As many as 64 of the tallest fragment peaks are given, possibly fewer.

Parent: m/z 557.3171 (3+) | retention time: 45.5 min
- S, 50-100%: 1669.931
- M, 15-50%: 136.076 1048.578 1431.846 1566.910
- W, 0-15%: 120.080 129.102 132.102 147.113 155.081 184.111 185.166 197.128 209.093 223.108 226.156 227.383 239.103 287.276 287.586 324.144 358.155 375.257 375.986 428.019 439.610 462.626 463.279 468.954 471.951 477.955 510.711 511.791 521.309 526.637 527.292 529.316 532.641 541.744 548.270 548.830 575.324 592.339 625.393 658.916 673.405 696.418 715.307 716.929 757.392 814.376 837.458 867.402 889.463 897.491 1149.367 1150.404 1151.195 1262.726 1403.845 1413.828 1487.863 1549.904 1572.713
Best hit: (-17.03)-QAPKIAQIKRNLSYG
Confidence in the match: highly likely, 90%
Modified residues: cyclisation to pyroglutamate on the N-terminus
Calculated mass: 1668.9311 Da
Intensity explained: 51%
Bond coverage: 5 of 14
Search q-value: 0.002
From protein: Disks large-associated protein 4 (DLGAP4, Q9Y2H0)
Organism: Homo sapiens
Precursor neutral mass: 1668.929 Da
Fragment ions: 136.076 -> immonium Y; 155.081 -> a2; 239.103 -> y2; 521.309 -> b5; 575.324 -> y10(2+); 837.458 -> y7; 1262.726 -> y11; 1403.845 -> a13; 1413.828 -> b13-18; 1431.846 -> b13; 1487.863 -> y13; 1669.931 -> precursor

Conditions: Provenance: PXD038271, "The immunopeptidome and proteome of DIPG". Taxonomy: Homo sapiens. Sample details: strain: SU-DIPG38; material: cultured cells; health: diffuse intrinsic pontine glioma; medium: tumor stem medium; extract: HLA-A2 peptide pull-down (BB7.2); method: Q Exactive Plus, nanoLC-MS/MS DDA. The samples were not digested with a protease.